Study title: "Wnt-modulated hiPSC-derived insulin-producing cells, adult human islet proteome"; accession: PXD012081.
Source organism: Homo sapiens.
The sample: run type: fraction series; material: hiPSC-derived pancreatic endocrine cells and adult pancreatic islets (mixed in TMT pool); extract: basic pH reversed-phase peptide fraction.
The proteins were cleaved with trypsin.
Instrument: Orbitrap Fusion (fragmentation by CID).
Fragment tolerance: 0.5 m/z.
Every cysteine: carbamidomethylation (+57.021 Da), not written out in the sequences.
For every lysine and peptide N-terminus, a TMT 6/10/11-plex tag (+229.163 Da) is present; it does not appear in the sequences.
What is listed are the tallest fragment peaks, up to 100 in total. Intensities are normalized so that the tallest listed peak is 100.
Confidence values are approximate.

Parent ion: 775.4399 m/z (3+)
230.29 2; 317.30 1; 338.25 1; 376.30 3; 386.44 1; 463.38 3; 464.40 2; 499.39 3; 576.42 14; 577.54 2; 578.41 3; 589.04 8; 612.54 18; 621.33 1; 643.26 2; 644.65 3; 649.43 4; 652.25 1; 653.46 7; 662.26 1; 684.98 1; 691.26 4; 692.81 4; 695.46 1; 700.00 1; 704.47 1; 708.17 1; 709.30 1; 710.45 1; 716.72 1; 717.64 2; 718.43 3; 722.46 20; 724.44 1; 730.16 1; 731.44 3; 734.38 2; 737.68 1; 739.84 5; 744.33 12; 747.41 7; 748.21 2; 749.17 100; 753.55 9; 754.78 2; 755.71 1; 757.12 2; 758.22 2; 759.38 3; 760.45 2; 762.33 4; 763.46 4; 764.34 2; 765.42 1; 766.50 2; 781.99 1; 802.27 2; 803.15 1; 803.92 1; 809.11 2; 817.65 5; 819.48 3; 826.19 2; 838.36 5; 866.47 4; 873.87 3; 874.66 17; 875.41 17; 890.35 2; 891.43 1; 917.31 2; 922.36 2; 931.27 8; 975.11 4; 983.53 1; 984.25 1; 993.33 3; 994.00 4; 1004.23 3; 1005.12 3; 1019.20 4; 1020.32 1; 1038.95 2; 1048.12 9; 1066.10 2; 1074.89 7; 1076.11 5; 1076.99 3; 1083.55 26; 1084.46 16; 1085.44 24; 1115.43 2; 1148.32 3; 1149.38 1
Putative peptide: SFNALQEEKQDLSK, 0.99
Molecular formula: C94[13C]12H173N22[15N]3O32
Error: -0.6 ppm
Intensity explained: 21%
Bond coverage: 11 of 13
Taxon: Homo sapiens
Neutral mass: 2323.298 Da
Residues the ladder does not order: S1-F2, Q6-E7
Peak annotations: 376.30 -> y1, 463.38 -> y2, 576.42 -> y3, 577.54 -> y3+i, 578.41 -> b3, 589.04 -> y6^2, 649.43 -> b4, 653.46 -> y7^2, 744.33 -> b5-H2O or b9-H2O^2, 753.55 -> b9^2, 762.33 -> b5, 817.65 -> b10^2, 819.48 -> y5, 875.41 -> b11^2, 931.27 -> y12^2, 975.11 -> b13^2